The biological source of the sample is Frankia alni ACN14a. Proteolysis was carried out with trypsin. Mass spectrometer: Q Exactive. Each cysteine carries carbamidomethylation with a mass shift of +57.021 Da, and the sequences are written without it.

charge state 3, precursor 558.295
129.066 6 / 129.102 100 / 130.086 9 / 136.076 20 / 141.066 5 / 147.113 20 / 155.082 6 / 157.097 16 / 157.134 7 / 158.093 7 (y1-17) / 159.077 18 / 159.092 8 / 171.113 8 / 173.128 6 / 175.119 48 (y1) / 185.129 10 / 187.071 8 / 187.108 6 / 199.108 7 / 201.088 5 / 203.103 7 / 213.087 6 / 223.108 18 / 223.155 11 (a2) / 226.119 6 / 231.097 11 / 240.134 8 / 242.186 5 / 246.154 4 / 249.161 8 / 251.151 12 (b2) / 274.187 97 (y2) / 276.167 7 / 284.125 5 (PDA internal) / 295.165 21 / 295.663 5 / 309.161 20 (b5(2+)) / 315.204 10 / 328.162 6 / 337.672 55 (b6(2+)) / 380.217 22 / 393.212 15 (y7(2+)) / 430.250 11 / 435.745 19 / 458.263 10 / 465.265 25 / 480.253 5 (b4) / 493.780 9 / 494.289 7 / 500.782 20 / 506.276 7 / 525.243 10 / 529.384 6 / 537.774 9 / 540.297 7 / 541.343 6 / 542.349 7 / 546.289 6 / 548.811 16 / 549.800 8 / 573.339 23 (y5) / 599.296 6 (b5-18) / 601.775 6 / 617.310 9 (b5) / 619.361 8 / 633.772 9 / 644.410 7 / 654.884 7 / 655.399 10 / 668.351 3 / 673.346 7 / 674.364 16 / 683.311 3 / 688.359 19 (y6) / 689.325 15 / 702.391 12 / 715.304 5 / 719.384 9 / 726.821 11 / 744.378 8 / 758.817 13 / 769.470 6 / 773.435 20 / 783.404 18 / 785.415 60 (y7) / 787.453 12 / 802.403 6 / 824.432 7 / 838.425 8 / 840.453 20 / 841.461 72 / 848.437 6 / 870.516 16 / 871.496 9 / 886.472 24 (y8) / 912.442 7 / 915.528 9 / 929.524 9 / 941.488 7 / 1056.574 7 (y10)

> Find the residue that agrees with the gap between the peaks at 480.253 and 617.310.
The separation is 137.057, consistent with histidine (H) at residue mass 137.059.

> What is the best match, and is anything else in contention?
HLQTHGITPDAVEVR - almost certain

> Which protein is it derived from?
Uncharacterized protein (FRAAL2845, Q0RLW4), residues 130 to 144.

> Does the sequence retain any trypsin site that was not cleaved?
Missed sites: 0.